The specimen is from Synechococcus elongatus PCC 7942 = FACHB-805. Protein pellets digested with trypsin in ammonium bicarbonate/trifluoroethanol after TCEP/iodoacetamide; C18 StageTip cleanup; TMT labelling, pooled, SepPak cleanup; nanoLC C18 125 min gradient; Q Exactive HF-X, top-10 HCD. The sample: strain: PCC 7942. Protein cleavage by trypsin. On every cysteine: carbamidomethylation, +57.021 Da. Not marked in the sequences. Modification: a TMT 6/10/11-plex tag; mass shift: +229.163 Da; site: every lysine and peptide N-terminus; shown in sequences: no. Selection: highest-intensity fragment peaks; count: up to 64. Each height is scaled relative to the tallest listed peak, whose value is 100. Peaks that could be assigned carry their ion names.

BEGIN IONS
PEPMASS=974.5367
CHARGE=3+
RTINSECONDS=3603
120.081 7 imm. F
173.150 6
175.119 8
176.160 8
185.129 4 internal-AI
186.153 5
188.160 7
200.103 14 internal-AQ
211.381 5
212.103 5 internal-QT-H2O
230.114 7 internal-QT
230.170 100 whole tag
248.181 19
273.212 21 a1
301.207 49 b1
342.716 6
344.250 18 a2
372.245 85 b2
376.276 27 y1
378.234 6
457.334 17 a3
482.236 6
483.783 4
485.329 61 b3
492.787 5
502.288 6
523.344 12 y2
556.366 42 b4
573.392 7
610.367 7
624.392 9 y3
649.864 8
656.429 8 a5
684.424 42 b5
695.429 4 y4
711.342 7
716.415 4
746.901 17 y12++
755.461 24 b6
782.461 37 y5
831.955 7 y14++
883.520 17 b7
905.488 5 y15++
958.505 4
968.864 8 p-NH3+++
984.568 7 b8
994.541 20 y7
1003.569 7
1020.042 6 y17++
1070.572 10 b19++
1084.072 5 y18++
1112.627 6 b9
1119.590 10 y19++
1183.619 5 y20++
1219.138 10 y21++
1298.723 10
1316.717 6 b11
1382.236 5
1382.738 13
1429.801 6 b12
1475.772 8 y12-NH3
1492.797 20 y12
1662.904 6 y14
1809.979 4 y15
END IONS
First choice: AAIAQAQTQFGLPSTGRPDSATFK [99%]
Elemental formula: C124[13C]8H211N33[15N]2O39
Calculated mass: 2920.5813 Da
Error: +2.4 ppm
Share of listed intensity explained: 83%
Bond coverage: 18 of 23
Species: Synechococcus elongatus
Measured neutral mass: 2920.588 Da